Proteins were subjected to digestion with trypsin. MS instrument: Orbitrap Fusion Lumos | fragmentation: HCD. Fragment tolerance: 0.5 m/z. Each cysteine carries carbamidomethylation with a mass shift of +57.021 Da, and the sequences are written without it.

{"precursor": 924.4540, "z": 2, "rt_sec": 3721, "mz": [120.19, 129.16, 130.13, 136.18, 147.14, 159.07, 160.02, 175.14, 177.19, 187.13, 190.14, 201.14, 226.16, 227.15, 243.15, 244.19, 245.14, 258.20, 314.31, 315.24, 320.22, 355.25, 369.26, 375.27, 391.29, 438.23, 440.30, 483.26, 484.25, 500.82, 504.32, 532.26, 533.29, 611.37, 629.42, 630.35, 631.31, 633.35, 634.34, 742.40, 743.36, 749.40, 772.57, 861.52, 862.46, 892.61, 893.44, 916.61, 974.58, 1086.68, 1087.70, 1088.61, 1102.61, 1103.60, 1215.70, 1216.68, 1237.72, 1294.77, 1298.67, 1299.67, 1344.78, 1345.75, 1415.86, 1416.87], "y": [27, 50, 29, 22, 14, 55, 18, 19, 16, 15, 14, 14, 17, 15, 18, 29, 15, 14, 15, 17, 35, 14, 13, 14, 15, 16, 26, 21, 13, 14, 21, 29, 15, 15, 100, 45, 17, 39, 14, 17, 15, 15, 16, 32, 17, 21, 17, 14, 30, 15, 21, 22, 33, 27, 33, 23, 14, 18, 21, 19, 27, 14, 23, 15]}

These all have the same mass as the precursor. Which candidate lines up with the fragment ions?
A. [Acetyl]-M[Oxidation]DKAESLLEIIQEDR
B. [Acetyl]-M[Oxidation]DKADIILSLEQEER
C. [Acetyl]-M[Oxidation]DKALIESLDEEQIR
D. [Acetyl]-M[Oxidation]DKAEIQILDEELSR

Final answer: D, [Acetyl]-M[Oxidation]DKAEIQILDEELSR. Matched b and y ions per candidate: 8 for A, 6 for B, 6 for C and 12 for D.

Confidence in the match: 0.99
Assignments: 175.14 y1, 190.14 b1, 244.19 y2-H2O, 375.27 y3, 504.32 b4 or y4, 633.35 y5 or b5, 772.57 y13++, 861.52 y7, 862.46 y7 isotope, 974.58 y8, 1102.61 y9, 1103.60 y9 isotope, 1215.70 y10, 1216.68 y10 isotope, 1344.78 y11, 1345.75 y11 isotope, 1415.86 y12, 1416.87 y12 isotope